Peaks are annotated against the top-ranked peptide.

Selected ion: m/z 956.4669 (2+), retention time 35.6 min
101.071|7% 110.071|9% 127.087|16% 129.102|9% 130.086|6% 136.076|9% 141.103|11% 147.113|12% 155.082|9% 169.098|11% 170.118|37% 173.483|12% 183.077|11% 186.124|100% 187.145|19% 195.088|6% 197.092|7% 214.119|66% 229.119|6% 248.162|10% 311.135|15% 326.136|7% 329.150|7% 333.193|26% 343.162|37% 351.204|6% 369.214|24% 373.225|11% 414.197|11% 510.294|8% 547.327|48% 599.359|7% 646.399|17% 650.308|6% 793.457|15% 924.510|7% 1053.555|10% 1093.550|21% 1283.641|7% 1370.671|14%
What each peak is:
147.113: y1
333.193: y2
547.327: y3
646.399: y4
793.457: y5
924.510: y6
1053.555: y7
1283.641: y9
1370.671: y10
214.119: b2
343.162: b3
414.197: b4
129.102: y1-H2O
130.086: y1-NH3
197.092: b2-NH3
326.136: b3-NH3
186.124: a2
229.119: internal VE
101.071: imm Q
Rank 1: NVEAQSTEEMFVK[hydroxyisobutyryl]WK
Estimated probability: 90%
Mods: hydroxyisobutyrylation on K13 | Chemical formula: C85H130N20O28S | Calculated mass: 1910.9084 Da | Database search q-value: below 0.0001 | Protein: Leukocyte surface antigen CD47 (Cd47, Q61735) | Location: 45-59 | Measured neutral mass: 1910.919 Da

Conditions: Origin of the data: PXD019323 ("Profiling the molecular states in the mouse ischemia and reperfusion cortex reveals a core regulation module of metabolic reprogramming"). Taxon: Mus musculus. The sample was digested using trypsin. For these measurements the instrument was Q Exactive Plus and fragmentation was done by HCD.